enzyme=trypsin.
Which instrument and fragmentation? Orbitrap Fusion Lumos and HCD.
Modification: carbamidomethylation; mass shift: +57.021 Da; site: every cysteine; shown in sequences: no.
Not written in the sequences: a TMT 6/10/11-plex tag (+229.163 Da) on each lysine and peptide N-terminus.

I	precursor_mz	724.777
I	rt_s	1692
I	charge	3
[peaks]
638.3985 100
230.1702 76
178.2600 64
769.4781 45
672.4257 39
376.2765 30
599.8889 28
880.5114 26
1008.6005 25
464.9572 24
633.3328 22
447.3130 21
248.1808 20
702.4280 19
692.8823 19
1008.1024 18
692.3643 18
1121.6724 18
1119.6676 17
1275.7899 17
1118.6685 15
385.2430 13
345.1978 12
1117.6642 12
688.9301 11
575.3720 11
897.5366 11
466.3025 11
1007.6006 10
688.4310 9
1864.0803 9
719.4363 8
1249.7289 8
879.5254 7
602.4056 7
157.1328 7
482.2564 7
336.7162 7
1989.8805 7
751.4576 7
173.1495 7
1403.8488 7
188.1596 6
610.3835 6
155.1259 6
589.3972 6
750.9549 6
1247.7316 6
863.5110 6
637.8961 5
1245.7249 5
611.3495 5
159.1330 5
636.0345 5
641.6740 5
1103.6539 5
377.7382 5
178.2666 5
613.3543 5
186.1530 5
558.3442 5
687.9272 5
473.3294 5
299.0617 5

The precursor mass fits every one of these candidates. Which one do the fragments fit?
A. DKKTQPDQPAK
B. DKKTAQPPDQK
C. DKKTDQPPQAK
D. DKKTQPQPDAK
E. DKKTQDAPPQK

DKKTDQPPQAK, listed as C. Number of matched b and y ions: 7 for A, 2 for B, 15 for C, 4 for D and 6 for E.

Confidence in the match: 0.99
Fragment matches: 376.28 -> y_1 +K, 447.31 -> y_2 +A, 575.37 -> y_3 +Q, 672.43 -> y_4 +P, 336.72 -> y_4 2+, 769.48 -> y_5 +P, 385.24 -> y_5 2+, 897.54 -> y_6 +Q, 345.20 -> b_1 +D, 1275.79 -> b_5, 638.40 -> b_5 2+, 1403.85 -> b_6 +Q, 702.43 -> b_6 2+, 750.95 -> b_7 2+ +P, 863.51 -> b_9 2+ +PQ, 558.34 -> y_3-NH3, 880.51 -> y_6-NH3, 230.17 -> whole tag, 751.46 -> b_7 2+ M+1